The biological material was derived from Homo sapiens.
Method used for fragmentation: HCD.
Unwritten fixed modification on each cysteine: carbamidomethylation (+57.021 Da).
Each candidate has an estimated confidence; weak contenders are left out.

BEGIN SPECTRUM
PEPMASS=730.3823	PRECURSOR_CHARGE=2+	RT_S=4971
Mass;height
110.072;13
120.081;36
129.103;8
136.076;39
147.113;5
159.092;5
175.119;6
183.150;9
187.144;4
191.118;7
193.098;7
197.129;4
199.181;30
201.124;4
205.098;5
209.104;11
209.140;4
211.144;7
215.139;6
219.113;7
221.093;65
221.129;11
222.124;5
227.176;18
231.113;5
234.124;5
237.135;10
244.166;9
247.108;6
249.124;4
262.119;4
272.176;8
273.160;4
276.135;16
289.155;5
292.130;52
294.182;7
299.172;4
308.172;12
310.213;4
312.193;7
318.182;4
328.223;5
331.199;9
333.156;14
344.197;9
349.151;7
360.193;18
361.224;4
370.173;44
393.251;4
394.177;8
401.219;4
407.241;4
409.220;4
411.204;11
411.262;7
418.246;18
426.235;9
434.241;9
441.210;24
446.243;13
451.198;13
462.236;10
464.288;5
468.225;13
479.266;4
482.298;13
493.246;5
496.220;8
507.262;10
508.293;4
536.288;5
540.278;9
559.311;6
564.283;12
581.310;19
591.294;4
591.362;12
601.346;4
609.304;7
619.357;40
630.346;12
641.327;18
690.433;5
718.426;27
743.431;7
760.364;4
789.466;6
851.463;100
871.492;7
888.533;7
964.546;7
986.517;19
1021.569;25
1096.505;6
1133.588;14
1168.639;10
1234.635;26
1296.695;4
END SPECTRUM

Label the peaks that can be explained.
y8: 851.463
b2: 221.093
b3: 292.130
y3: 370.173
int PITVAH: 619.357
immonium Y: 136.076
immonium F: 120.081
y10: 1021.569
y4: 441.210
a6: 581.310
y6: 641.327
int GAF: 276.135
int GAFG: 333.156
a5: 468.225
int PITVA: 482.298
immonium H: 110.072
int VAH: 308.172
y11: 1168.639
y5: 540.278
y8^2: 426.235
b5: 496.220
b6: 609.304
y9: 964.546
int PIT-H2O: 294.182
int PIT: 312.193
int PITV: 411.262
a2: 193.098
int TVAH: 409.220
int FGL: 318.182
y13: 1296.695
int VAHV: 407.241
b6-H2O: 591.294

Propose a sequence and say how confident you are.
YGAFGLPITVAHVD
Assignment confidence: 0.99